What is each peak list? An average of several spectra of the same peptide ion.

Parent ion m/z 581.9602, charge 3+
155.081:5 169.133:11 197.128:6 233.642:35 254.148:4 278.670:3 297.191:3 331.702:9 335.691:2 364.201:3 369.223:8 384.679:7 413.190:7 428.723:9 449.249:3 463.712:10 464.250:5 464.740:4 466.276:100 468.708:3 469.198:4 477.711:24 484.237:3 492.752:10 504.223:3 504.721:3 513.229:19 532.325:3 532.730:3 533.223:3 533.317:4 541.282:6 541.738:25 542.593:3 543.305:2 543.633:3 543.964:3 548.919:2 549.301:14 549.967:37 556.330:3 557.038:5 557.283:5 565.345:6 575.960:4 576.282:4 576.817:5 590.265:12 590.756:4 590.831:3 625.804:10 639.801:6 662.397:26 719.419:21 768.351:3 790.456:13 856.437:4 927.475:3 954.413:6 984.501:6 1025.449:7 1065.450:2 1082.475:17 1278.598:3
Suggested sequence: [iTRAQ4plex]-RSS[Phospho]VNGEAGPVPPPR
Probability: 0.55
Runners-up: [iTRAQ4plex]-RS[Phospho]SVNGEAGPVPPPR - 0.40
These differ only in where the modification sits.
From protein: EH domain-binding protein 1-like protein 1 (Ehbp1l1, Q99MS7)
Interpreted peaks, assuming the first: internal GP 155.081; internal PV-28 169.133; internal PV 197.128; y4^2 233.642; internal GPV 254.148; b4-98^2 278.670; y6^2 331.702; b5-98^2 335.691; b6-98^2 364.201; y3 369.223; b5^2 384.679; b6^2 413.190; b7-98^2 428.723; y4-17 449.249; y4 466.276; b7-18^2 468.708; b7-17^2 469.198; b7^2 477.711; b9-98^2 492.752; b8-18^2 504.223; b8-17^2 504.721; b8^2 513.229; b9-18^2 532.730; b9-17^2 533.223; b10-98^2 541.282; b9^2 541.738; precursor-98^3 549.301; b4-98 556.330; y5 565.345; precursor-18^3 575.960; precursor-17^3 576.282; b10^2 590.265; b11^2 639.801; y6 662.397; y7 719.419; b5 768.351; y8 790.456; b7-98 856.437; b8-98 927.475; b7 954.413; b9-98 984.501; b8 1025.449; b9-17 1065.450; b9 1082.475; b11 1278.598

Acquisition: Sample from Mus musculus. Fragmentation type: HCD.